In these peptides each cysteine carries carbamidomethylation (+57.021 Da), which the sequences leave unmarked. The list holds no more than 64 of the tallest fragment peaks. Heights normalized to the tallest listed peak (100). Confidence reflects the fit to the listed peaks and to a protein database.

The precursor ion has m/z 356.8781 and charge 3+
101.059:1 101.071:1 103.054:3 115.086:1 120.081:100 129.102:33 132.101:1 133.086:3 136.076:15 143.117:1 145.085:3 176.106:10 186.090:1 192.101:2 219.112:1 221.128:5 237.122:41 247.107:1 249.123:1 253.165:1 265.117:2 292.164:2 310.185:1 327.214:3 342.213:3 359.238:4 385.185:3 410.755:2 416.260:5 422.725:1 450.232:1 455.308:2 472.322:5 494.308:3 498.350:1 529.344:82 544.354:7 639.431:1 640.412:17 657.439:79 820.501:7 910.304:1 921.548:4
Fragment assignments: 120.081 immonium F | 132.101 y1 | 136.076 immonium Y | 221.128 a2 | 237.122 internal-TY-CO | 247.107 internal-TY-H2O | 249.123 b2 | 265.117 internal-TY | 292.164 internal-YK | 327.214 internal-GLR | 342.213 y3-NH3 | 359.238 y3 | 410.755 y7++ | 450.232 internal-TYKG | 455.308 internal-KGLR | 472.322 y4 | 529.344 y5 | 640.412 y6-NH3 | 657.439 y6 | 820.501 y7 | 921.548 y8
Rank 1: FTYKGLRAL
Posterior probability: 0.99
PTMs: none | Monoisotopic mass: 1067.6128 Da | Precursor error: -0.3 ppm | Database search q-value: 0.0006 | Protein: Peroxisomal membrane protein 4 (PXMP4, Q9Y6I8) | Residues: 83-91 | Stretches of unproven order: R7-A8

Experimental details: Sample conditions: organism: Homo sapiens infected with Mycobacterium bovis BCG; strain: THP-1; material: macrophage-like cells (PMA-differentiated); treatment: infection with BCG-GFP; extract: HLA class I-bound peptides (W6/32 immunoprecipitation); fraction: pooled even HPLC fractions. Sample preparation did not include digestion with a protease. MS/MS acquired on Orbitrap Fusion Lumos.